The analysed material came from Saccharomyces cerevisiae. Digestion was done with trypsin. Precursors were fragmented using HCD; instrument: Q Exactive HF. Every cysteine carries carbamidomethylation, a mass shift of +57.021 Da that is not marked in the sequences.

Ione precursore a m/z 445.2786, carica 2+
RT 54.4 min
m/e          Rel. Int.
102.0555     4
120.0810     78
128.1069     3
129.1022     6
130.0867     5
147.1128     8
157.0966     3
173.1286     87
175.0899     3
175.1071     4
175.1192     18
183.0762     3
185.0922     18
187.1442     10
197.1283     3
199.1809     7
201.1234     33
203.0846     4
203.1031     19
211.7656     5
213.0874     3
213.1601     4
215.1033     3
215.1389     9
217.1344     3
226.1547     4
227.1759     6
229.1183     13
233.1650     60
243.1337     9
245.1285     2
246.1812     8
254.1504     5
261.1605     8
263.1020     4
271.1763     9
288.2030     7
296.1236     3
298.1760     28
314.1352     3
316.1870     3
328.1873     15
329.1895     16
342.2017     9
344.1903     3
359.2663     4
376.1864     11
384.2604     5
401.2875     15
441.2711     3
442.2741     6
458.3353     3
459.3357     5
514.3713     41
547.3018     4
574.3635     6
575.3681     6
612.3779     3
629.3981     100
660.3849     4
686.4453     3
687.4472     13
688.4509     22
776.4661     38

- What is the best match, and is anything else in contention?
  LFDILIR (prob. 0.99)

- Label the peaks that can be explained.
  175.1192 → y1 +R
288.2030 → y2 +I
401.2875 → y3 +L
514.3713 → y4 +I
629.3981 → y5 +D
776.4661 → y6 +F
261.1605 → b2 +LF
376.1864 → b3 +D
271.1763 → y2-17
384.2604 → y3-17
612.3779 → y5-17
233.1650 → a2
199.1809 → internal IL-28
201.1234 → internal DI-28
227.1759 → internal IL
229.1183 → internal DI
263.1020 → internal FD
342.2017 → internal DIL
120.0810 → imm F

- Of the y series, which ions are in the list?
  y1, y2, y3, y4, y5 and y6.